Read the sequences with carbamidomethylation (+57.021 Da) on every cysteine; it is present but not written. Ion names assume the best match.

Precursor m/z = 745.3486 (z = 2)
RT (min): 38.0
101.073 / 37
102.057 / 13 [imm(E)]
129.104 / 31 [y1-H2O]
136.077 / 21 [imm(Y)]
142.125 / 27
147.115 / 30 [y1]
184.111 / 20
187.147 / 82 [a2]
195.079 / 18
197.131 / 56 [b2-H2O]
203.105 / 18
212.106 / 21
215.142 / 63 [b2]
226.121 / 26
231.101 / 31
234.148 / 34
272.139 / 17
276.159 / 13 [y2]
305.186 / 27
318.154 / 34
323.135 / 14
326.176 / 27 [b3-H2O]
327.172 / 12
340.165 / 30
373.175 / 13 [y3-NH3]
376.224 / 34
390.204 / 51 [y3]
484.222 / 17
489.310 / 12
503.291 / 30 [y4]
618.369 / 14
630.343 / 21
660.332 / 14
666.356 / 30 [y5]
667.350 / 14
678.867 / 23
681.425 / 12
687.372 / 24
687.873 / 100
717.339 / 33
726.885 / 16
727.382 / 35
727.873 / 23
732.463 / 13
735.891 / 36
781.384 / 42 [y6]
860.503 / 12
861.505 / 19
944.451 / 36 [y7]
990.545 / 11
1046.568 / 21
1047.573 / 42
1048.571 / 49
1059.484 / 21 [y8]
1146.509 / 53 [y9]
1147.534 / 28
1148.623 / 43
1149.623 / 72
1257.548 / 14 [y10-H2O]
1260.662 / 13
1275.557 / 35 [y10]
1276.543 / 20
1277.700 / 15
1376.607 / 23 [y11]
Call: ITESDYN(+0.98)YINEK
Estimated confidence: very high, 98%
PTMs: deamidation on N7; Molecular formula: C65H96N14O26; Calculated mass: 1488.6620 Da; Precursor error: +13.8 ppm; Intensity explained: 37%; Order not fixed by the main ion series: none

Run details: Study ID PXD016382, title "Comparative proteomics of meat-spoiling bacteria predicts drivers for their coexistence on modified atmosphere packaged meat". The sample: material: bacterial cells; medium: meat simulation medium; time: exponential growth phase. Enzymatic digestion was performed using trypsin. Measured on Q Exactive HF-X (HCD).